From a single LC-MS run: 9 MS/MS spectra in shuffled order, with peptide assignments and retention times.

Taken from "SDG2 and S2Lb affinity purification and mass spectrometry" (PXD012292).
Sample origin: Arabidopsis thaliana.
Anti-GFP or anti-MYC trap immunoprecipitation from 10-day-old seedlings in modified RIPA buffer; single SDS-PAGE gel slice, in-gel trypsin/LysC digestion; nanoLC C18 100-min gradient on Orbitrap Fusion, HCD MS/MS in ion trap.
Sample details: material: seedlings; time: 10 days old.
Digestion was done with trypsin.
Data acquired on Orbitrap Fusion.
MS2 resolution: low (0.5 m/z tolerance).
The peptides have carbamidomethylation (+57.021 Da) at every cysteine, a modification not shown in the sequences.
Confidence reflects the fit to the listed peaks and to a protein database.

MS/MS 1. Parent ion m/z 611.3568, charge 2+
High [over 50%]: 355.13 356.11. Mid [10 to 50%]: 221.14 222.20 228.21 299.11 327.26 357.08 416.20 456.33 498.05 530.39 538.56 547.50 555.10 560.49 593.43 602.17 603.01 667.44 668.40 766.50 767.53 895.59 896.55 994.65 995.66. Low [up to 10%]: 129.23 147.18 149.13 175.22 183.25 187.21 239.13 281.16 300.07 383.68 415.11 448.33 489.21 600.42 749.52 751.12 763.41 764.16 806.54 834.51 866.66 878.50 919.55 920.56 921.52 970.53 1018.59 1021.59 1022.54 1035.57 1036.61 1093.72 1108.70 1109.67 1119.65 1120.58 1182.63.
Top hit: INVEVHNIRK
Conf.: 0.99
Ions assigned: 147.18 (y(1) +K); 416.20 (y(3) +IR); 530.39 (y(4) +N); 667.44 (y(5) +H); 766.50 (y(6) +V); 895.59 (y(7) +E); 448.33 (y(7)²⁺); 994.65 (y(8) +V); 498.05 (y(8)²⁺); 1108.70 (y(9) +N); 555.10 (y(9)²⁺); 228.21 (b(2) +IN); 327.26 (b(3) +V); 456.33 (b(4) +E); 806.54 (b(7) +VHN); 919.55 (b(8) +I); 538.56 (b(9)²⁺ +R); 129.23 (y(1)-H2O); 749.52 (y(6)-NH3); 878.50 (y(7)-NH3); 299.11 (a(3)); 602.17 (prec-H2O²⁺); 668.40 (y(5) iso1); 767.53 (y(6) iso1); 896.55 (y(7) iso1); 920.56 (b(8) iso1); 995.66 (y(8) iso1); 1109.67 (y(9) iso1)
Retention time: 19.1 min

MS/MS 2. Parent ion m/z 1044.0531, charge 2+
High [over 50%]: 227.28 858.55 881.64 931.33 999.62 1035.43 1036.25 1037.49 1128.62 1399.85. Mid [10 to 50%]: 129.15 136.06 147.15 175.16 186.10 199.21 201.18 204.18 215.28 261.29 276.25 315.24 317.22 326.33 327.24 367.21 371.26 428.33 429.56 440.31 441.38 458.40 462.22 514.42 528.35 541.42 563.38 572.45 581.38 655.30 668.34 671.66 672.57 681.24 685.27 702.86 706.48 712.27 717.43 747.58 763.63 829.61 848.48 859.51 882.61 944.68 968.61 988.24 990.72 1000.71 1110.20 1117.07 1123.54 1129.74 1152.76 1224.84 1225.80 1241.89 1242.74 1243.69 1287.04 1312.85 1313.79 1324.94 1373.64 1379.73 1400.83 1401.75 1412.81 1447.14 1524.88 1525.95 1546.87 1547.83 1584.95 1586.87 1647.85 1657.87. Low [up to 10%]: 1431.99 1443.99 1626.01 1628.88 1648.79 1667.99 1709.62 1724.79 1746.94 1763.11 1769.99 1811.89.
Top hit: ILVNTFSALEHDALTSVEK
Conf.: 0.99
Ions assigned: 147.15 (y(1) +K); 276.25 (y(2) +E); 462.22 (y(4) +SV); 563.38 (y(5) +T); 747.58 (y(7) +AL); 999.62 (y(9) +HD); 1128.62 (y(10) +E); 1241.89 (y(11) +L); 1312.85 (y(12) +A); 1399.85 (y(13) +S); 1546.87 (y(14) +F); 1647.85 (y(15) +T); 881.64 (y(16)²⁺ +N); 931.33 (y(17)²⁺ +V); 227.28 (b(2) +IL); 326.33 (b(3) +V); 440.31 (b(4) +N); 541.42 (b(5) +T); 1225.80 (b(11)); 706.48 (b(13)²⁺ +DA); 1524.88 (b(14) +L); 1626.01 (b(15) +T); 1811.89 (b(17) +SV); 129.15 (y(1)-H2O); 829.61 (b(8)-NH3); 199.21 (a(2)); 1035.43 (prec-H2O²⁺); 1000.71 (y(9) iso1); 1129.74 (y(10) iso1); 1242.74 (y(11) iso1); 1313.79 (y(12) iso1); 1400.83 (y(13) iso1); 1525.95 (b(14) iso1); 1547.83 (y(14) iso1); 1648.79 (y(15) iso1)
Retention time: 78.9 min

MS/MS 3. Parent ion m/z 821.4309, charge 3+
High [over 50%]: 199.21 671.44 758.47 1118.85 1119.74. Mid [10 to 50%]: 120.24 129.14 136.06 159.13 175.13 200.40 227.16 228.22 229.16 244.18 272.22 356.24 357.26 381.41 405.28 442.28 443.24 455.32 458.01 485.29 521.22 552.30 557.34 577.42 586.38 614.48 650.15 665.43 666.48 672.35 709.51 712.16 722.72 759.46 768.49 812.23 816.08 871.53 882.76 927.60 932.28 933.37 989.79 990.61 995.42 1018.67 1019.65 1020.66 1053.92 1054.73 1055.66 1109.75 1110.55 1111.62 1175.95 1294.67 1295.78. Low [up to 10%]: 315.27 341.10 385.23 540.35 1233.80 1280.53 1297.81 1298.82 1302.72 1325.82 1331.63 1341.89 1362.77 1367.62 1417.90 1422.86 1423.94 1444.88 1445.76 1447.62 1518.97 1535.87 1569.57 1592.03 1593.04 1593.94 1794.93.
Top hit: LLEEDVEVLKEFFISGGDGLPR
Conf.: 0.99
Ions assigned: 175.13 (y(1) +R); 272.22 (y(2) +P); 385.23 (y(3) +L); 442.28 (y(4) +G); 557.34 (y(5) +D); 614.48 (y(6) +G); 671.44 (y(7) +G); 758.47 (y(8) +S); 871.53 (y(9) +I); 1018.67 (y(10) +F); 1294.67 (y(12) +EF); 1422.86 (y(13) +K); 712.16 (y(13)²⁺); 1535.87 (y(14) +L); 768.49 (y(14)²⁺); 882.76 (y(16)²⁺ +EV); 932.28 (y(17)²⁺ +V); 989.79 (y(18)²⁺ +D); 1053.92 (y(19)²⁺ +E); 1118.85 (y(20)²⁺ +E); 227.16 (b(2) +LL); 356.24 (b(3) +E); 485.29 (b(4) +E); 927.60 (b(8)); 1297.81 (b(11) +LKE); 1444.88 (b(12) +F); 1592.03 (b(13) +F); 540.35 (y(5)-NH3); 1518.97 (y(14)-NH3); 1109.75 (y(20)-H2O²⁺); 199.21 (a(2)); 120.24 (immonium F); 672.35 (y(7) iso1); 759.46 (y(8) iso1); 1019.65 (y(10) iso1); 1295.78 (y(12) iso1); 1423.94 (y(13) iso1); 1445.76 (b(12) iso1)
Retention time: 110.2 min

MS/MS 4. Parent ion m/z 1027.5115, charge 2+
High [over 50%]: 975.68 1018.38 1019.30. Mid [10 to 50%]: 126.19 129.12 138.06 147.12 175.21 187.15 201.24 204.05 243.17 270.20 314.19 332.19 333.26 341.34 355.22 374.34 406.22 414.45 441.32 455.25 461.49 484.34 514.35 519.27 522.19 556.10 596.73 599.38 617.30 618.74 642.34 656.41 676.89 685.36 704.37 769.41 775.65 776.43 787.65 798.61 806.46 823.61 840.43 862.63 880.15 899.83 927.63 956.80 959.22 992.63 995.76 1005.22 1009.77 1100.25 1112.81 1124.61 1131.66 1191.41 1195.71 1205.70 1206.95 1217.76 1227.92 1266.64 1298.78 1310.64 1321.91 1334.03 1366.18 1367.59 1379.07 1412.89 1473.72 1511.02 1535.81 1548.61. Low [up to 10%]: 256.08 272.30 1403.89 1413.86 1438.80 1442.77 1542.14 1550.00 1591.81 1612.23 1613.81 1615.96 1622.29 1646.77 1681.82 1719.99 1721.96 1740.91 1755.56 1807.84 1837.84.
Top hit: SLLEAQNADGQSALHLACR
Conf.: 0.99
Ions assigned: 175.21 (y(1) +R); 406.22 (y(3) +AC); 519.27 (y(4) +L); 656.41 (y(5) +H); 769.41 (y(6) +L); 840.43 (y(7) +A); 927.63 (y(8) +S); 1112.81 (y(10) +GQ); 1227.92 (y(11) +D); 1298.78 (y(12) +A); 1412.89 (y(13) +N); 806.46 (y(15)²⁺ +AQ); 1740.91 (y(16) +E); 201.24 (b(2) +SL); 314.19 (b(3) +L); 514.35 (b(5) +EA); 642.34 (b(6) +Q); 1535.81 (b(15)); 1719.99 (b(17) +LA); 823.61 (y(7)-NH3); 1018.38 (prec-H2O²⁺); 1413.86 (y(13) iso1)
Retention time: 49.0 min

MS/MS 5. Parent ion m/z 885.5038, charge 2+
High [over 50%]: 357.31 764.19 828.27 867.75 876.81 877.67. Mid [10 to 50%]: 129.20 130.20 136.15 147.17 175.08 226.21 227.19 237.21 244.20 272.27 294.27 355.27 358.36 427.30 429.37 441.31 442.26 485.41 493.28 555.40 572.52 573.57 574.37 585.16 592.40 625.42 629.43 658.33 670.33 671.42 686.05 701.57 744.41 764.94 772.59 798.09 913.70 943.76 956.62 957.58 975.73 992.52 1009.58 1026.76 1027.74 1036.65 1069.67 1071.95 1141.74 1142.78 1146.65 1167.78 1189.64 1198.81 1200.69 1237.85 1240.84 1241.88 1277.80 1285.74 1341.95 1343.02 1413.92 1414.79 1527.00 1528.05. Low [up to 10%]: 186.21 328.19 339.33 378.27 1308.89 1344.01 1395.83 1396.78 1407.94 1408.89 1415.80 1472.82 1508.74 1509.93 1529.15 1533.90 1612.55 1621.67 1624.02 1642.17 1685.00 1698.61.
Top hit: DKGQTVDLVLESKPLK
Conf.: 0.99
Ions assigned: 147.17 (y(1) +K); 357.31 (y(3) +PL); 485.41 (y(4) +K); 572.52 (y(5) +S); 701.57 (y(6) +E); 913.70 (y(8) +VL); 1026.76 (y(9) +L); 1141.74 (y(10) +D); 1240.84 (y(11) +V); 1341.95 (y(12) +T); 671.42 (y(12)²⁺); 1527.00 (y(14) +GQ); 764.19 (y(14)²⁺); 828.27 (y(15)²⁺ +K); 244.20 (b(2) +DK); 429.37 (b(4) +GQ); 629.43 (b(6) +TV); 744.41 (b(7) +D); 956.62 (b(9) +LV); 1069.67 (b(10) +L); 1198.81 (b(11) +E); 1285.74 (b(12) +S); 1413.92 (b(13) +K); 1624.02 (b(15) +PL); 129.20 (y(1)-H2O); 339.33 (y(3)-H2O); 555.40 (y(5)-NH3); 1509.93 (y(14)-NH3); 226.21 (b(2)-H2O); 1395.83 (b(13)-H2O); 1396.78 (b(13)-NH3); 876.81 (prec-H2O²⁺); 358.36 (y(3) iso1); 957.58 (b(9) iso1); 1027.74 (y(9) iso1); 1142.78 (y(10) iso1); 1241.88 (y(11) iso1); 1343.02 (y(12) iso1); 1414.79 (b(13) iso1)
Retention time: 41.7 min

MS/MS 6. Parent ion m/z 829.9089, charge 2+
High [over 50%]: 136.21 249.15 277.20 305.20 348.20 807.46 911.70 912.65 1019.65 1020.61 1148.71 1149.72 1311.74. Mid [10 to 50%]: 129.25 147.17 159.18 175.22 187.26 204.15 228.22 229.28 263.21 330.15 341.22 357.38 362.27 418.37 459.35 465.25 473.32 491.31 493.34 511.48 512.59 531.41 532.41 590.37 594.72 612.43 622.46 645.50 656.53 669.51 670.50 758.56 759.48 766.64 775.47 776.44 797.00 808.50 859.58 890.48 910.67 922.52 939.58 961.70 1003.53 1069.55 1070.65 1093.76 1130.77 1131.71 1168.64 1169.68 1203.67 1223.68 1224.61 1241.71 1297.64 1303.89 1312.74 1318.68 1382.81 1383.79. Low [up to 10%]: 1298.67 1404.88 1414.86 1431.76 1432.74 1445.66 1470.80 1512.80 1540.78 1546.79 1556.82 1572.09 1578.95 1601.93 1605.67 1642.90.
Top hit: EFAYECTINLLTGK
Conf.: 0.99
Ions assigned: 147.17 (y(1) +K); 204.15 (y(2) +G); 305.20 (y(3) +T); 418.37 (y(4) +L); 531.41 (y(5) +L); 645.50 (y(6) +N); 758.56 (y(7) +I); 859.58 (y(8) +T); 1019.65 (y(9) +C); 1148.71 (y(10) +E); 1311.74 (y(11) +Y); 656.53 (y(11)²⁺); 1382.81 (y(12) +A); 277.20 (b(2) +EF); 348.20 (b(3) +A); 1241.71 (b(10)); 129.25 (y(1)-H2O); 187.26 (y(2)-NH3); 330.15 (b(3)-H2O); 493.34 (b(4)-H2O); 622.46 (b(5)-H2O); 1223.68 (b(10)-H2O); 249.15 (a(2)); 612.43 (a(5)); 136.21 (immonium Y); 1020.61 (y(9) iso1); 1149.72 (y(10) iso1); 1312.74 (y(11) iso1); 1383.79 (y(12) iso1)
Retention time: 84.2 min

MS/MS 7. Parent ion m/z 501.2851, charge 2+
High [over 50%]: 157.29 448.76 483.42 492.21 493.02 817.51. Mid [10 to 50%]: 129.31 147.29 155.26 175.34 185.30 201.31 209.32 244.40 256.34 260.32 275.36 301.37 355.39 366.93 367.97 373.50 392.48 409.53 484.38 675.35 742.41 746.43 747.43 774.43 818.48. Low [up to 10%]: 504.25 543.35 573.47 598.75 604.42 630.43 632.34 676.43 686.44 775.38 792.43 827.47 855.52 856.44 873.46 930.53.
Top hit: AIAAAEAEKK
Conf.: 0.99
Ions assigned: 147.29 (y(1) +K); 275.36 (y(2) +K); 604.42 (y(5) +EAE); 675.35 (y(6) +A); 746.43 (y(7) +A); 817.51 (y(8) +A); 409.53 (y(8)²⁺); 930.53 (y(9) +I); 185.30 (b(2) +AI); 256.34 (b(3) +A); 855.52 (b(9)); 129.31 (y(1)-H2O); 157.29 (a(2)); 492.21 (prec-H2O²⁺); 676.43 (y(6) iso1); 747.43 (y(7) iso1); 818.48 (y(8) iso1)
Retention time: 14.7 min

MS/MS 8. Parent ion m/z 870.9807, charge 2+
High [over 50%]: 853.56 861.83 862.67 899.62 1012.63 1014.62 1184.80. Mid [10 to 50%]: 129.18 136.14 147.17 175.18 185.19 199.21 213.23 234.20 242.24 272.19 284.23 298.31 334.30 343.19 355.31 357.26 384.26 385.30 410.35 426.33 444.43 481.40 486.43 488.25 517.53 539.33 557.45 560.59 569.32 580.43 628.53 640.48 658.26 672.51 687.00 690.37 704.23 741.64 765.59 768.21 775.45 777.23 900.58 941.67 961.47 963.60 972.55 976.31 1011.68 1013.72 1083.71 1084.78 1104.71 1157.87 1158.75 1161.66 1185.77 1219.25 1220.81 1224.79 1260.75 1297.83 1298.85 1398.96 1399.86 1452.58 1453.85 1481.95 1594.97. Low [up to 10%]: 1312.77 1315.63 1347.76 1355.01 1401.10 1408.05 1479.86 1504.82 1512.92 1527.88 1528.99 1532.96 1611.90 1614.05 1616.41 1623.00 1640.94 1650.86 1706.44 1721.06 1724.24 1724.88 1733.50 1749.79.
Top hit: AAAETLTALASHSSGLIK
Conf.: 0.99
Ions assigned: 147.17 (y(1) +K); 517.53 (y(5)); 899.62 (y(9)); 1012.63 (y(10) +L); 1083.71 (y(11) +A); 1184.80 (y(12) +T); 1297.83 (y(13) +L); 1398.96 (y(14) +T); 1527.88 (y(15) +E); 343.19 (b(4)); 444.43 (b(5) +T); 557.45 (b(6) +L); 1224.79 (b(13)); 1481.95 (b(16) +SGL); 1594.97 (b(17) +I); 129.18 (y(1)-H2O); 242.24 (y(2)-H2O); 355.31 (y(3)-H2O); 426.33 (b(5)-H2O); 539.33 (b(6)-H2O); 640.48 (b(7)-H2O); 1453.85 (a(16)); 741.64 (y(7) or b(16)²⁺); 861.83 (prec-H2O²⁺); 900.58 (y(9) iso1); 1013.72 (y(10) iso1); 1185.77 (y(12) iso1); 1298.85 (y(13) iso1); 1399.86 (y(14) iso1); 1528.99 (y(15) iso1)
Retention time: 56.9 min

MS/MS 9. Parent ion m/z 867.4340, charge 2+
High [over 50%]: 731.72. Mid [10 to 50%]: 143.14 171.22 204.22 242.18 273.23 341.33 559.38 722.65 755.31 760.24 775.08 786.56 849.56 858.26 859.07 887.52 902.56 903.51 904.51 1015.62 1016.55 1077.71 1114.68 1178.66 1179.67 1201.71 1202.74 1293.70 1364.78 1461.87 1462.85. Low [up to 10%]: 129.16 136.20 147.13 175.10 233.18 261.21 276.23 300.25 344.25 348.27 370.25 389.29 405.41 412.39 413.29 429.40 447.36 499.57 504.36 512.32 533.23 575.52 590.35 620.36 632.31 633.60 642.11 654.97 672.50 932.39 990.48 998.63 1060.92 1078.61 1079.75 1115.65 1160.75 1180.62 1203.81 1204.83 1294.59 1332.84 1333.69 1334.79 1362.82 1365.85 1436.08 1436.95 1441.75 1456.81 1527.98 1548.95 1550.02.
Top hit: SGQPYSVQTNIFAHGK
Conf.: 0.99
Ions assigned: 147.13 (y(1) +K); 204.22 (y(2) +G); 341.33 (y(3) +H); 412.39 (y(4) +A); 559.38 (y(5) +F); 672.50 (y(6) +I); 786.56 (y(7) +N); 887.52 (y(8) +T); 1015.62 (y(9) +Q); 1114.68 (y(10) +V); 1201.71 (y(11) +S); 1364.78 (y(12) +Y); 1461.87 (y(13) +P); 731.72 (y(13)²⁺); 273.23 (b(3) +SGQ); 370.25 (b(4) +P); 533.23 (b(5) +Y); 620.36 (b(6) +S); 129.16 (y(1)-H2O); 998.63 (y(9)-NH3); 722.65 (y(13)-H2O²⁺); 136.20 (immonium Y); 1016.55 (y(9) iso1); 1115.65 (y(10) iso1); 1202.74 (y(11) iso1); 1462.85 (y(13) iso1)
Retention time: 38.5 min